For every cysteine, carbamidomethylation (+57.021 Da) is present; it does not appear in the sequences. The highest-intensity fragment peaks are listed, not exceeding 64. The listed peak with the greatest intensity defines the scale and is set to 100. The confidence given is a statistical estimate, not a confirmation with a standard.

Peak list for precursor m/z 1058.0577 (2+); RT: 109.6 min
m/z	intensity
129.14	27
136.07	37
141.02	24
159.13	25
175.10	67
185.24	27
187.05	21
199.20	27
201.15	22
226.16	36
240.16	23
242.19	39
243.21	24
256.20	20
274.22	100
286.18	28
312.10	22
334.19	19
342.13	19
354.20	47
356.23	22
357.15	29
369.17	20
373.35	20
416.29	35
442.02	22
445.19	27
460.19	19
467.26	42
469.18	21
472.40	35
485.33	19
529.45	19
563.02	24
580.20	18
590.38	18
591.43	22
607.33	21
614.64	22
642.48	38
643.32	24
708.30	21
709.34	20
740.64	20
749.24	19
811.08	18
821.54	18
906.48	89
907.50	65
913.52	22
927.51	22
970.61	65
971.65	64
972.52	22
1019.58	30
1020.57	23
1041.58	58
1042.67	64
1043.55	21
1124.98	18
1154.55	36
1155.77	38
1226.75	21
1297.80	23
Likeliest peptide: GDLAEFADAALAGGVDLIQLR (prob. 99%)
Molecular formula: C93H151N25O31 | Calculated monoisotopic mass: 2114.1008 Da | Precursor mass error: +0.0 ppm | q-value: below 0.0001 | Protein match: Thiamine-phosphate synthase (thiE, A0QQK7)
Assignments: 175.10: y1, 286.18: b3, 357.15: b4, 416.29: y3, 529.45: y4, 642.48: y5, 913.52: y8, 970.61: y9, 1041.58: y10, 1154.55: y11

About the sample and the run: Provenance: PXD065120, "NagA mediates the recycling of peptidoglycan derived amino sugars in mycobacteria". The sample material stems from Mycolicibacterium smegmatis. Sample conditions: material: whole cells; medium: Middlebrook 7H9; time: mid-exponential phase (OD600 0.8); genotype: wild type. The digest was prepared with trypsin. Instrument for these spectra: Orbitrap Fusion. The fragment scans are low resolution (about ±0.5 m/z).